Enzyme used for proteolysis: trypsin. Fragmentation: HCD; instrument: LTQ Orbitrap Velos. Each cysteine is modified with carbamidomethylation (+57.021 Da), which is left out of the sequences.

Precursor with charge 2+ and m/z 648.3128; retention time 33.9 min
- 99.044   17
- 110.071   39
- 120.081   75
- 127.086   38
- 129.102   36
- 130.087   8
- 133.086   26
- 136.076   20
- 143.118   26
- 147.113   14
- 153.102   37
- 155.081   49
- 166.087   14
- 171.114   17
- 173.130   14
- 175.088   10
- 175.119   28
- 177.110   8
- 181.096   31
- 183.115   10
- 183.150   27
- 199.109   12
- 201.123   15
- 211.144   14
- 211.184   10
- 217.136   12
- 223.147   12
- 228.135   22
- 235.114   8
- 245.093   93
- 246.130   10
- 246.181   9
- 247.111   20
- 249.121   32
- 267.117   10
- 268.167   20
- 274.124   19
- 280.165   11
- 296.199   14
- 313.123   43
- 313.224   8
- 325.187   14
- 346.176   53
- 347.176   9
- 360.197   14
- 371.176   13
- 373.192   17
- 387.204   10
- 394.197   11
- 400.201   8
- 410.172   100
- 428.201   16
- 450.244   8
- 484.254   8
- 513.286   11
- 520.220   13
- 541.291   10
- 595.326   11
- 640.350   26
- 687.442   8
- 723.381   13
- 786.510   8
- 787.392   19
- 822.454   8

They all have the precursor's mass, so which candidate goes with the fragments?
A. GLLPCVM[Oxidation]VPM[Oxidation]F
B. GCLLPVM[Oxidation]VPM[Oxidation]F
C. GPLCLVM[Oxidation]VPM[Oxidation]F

The answer is C. Tally of matched b and y ions: 7 for A, 6 for B and 9 for C.

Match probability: 99%
Interpreted peaks: F immonium = 120.081 | a2 = 127.086 | b2 = 155.081 | y1 = 166.087 | b3 = 268.167 | y2 = 313.123 | y3-CH4SO = 346.176 | internal LVM[Oxidation] = 360.197 | internal PLC = 371.176 | internal CLV = 373.192 | a4 = 400.201 | y3 = 410.172 | b4 = 428.201 | a5 = 513.286 | b5 = 541.291 | b6 = 640.350 | b7 = 787.392 | b8-CH4SO = 822.454